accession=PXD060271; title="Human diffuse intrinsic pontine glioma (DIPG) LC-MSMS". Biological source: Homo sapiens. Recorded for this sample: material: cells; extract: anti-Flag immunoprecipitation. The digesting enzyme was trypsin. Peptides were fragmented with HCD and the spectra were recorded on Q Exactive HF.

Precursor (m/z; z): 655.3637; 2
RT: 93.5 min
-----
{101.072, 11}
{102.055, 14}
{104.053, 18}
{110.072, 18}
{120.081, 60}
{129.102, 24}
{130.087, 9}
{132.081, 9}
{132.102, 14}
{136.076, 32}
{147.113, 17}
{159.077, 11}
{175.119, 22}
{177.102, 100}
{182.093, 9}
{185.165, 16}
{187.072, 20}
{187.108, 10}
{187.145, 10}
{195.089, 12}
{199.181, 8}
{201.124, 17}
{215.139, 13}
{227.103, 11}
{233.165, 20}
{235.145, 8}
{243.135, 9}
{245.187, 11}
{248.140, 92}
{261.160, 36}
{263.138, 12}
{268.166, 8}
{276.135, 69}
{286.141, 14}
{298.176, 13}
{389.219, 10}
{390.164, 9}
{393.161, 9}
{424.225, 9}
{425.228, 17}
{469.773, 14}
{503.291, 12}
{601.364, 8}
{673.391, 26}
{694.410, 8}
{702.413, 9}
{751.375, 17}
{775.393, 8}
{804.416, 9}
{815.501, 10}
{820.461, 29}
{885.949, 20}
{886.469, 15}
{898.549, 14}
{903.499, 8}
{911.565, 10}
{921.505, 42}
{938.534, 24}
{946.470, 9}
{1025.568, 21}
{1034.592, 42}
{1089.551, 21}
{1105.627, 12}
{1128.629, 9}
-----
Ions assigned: {"y1+": 147.11, "y6+": 673.39, "y7+": 820.46, "y8+": 921.51, "y9+": 1034.59, "y10+": 1105.63, "b2+": 276.14, "b3+": 389.22, "y1-H2O+": 129.10, "y1-NH3+": 130.09, "y8-H2O+": 903.50, "a1+": 177.10, "a2+": 248.14, "internal LT-CO": 187.15, "internal LT": 215.14, "internal GLD": 286.14, "immonium Q": 101.07, "immonium F": 120.08}
Ranking:
1. [Carbamidomethyl]-FALTFGLDQLK	70%
2. [Carbamidomethyl]-FALTFGLDQIK	20%
Leucine and isoleucine cannot be told apart here.
Precursor neutral mass: 1308.713 Da